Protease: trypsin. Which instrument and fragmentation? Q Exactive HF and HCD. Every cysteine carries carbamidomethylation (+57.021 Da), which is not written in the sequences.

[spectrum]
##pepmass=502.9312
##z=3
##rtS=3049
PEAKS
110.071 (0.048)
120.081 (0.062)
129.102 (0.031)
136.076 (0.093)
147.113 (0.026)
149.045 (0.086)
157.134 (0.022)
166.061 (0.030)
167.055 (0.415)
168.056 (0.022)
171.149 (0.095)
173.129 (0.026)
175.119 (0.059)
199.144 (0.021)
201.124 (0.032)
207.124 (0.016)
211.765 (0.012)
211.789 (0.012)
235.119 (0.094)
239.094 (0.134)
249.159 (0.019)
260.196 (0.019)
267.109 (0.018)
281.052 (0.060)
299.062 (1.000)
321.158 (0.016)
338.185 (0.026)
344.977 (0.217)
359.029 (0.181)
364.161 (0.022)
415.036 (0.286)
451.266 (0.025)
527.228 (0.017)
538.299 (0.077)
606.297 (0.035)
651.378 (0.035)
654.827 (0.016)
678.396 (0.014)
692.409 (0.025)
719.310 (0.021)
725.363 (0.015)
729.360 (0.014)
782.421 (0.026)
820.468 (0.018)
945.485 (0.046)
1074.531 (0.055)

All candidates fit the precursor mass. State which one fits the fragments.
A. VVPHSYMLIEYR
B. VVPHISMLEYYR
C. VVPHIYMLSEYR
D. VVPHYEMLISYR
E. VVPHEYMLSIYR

E, that is, VVPHEYMLSIYR. Matched b and y ions per candidate: 6 for A, 6 for B, 6 for C, 10 for D and 12 for E.

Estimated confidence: 99%
Peak identities:
- H immonium, 110.071
- Y immonium, 136.076
- a2, 171.149
- y1, 175.119
- b2, 199.144
- y2-NH3, 321.158
- y2, 338.185
- y3, 451.266
- y4, 538.299
- y9²⁺, 606.297
- y5, 651.378
- y10²⁺, 654.827
- b6, 725.363
- y6, 782.421
- y7, 945.485
- y8, 1074.531